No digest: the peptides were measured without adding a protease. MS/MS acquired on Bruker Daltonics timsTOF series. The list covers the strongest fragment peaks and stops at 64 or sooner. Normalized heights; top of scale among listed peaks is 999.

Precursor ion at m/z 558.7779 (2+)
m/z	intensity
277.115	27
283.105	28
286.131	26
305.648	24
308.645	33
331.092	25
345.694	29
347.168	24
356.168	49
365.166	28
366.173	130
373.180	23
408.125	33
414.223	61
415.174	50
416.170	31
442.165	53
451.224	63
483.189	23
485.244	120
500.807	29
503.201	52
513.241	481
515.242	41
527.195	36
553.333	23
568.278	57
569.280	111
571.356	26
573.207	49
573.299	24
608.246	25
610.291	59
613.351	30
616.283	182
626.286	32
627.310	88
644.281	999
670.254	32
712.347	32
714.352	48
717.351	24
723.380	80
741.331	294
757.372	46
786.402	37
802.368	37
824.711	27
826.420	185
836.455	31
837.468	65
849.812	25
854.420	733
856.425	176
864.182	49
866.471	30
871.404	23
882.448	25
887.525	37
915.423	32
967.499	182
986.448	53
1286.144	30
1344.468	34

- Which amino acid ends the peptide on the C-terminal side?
  It is methionine (M).

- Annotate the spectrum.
  b3	366.17
internal HFM	416.17
a4	485.24
b4	513.24
a5	616.28
b5	644.28
b6	741.33
a7	826.42
b7	854.42
b8	967.50

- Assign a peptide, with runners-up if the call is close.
  VEHFMPILM 99%